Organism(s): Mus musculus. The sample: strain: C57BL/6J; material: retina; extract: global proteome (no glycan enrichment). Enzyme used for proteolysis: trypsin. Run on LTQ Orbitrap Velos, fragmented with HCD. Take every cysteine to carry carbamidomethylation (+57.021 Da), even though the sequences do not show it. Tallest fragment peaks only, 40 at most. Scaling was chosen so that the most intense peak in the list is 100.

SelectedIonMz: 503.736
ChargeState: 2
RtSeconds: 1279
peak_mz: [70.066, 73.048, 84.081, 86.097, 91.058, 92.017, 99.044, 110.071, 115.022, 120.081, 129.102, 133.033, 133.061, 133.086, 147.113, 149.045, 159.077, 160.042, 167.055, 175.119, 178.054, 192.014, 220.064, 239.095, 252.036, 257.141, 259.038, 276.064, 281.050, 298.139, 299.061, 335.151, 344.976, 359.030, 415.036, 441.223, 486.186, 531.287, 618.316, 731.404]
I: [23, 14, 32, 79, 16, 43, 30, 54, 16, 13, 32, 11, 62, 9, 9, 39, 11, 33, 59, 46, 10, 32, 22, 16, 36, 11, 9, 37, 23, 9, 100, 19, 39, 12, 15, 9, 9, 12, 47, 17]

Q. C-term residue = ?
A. Residue: arginine (R).

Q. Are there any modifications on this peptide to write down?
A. Negative.

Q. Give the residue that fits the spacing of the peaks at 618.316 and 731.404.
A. Subtraction gives 113.088, which matches the residue mass of leucine or isoleucine (L/I) (113.084).

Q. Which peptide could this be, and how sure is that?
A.
#1 DCLSLQDR (0.99)

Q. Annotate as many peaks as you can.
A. 175.12 -> y1; 531.29 -> y4; 618.32 -> y5; 731.40 -> y6; 276.06 -> b2; 257.14 -> y4-H2O²⁺; 86.10 -> immonium L/I

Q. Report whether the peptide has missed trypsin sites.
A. None.

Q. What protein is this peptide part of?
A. Gamma-crystallin B (Crygb, P04344), residues 109 to 116.